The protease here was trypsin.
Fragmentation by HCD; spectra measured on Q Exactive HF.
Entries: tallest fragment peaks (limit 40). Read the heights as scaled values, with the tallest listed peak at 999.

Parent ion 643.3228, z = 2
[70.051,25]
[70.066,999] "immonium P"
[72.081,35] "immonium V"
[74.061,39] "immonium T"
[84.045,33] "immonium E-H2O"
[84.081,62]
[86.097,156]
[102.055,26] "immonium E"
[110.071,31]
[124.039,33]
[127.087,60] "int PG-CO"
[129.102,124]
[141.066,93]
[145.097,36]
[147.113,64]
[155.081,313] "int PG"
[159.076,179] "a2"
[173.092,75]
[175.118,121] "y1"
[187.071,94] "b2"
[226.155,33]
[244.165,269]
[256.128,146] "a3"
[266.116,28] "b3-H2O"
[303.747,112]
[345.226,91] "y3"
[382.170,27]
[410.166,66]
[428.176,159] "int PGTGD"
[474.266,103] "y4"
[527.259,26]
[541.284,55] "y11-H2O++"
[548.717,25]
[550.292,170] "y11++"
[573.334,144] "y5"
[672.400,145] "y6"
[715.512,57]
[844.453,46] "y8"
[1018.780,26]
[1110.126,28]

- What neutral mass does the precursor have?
  By the relation M = (m/z − 1.00728) × 2, M is 1284.631 Da.

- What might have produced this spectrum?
    GEPGTGDVVEAVR: very high, 99%

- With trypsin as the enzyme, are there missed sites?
  No missed sites.

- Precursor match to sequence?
  Expected m/z 643.3228; deviation 0.0 ppm.

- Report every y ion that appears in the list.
  y1, y3, y4, y5, y6, y8 and y11.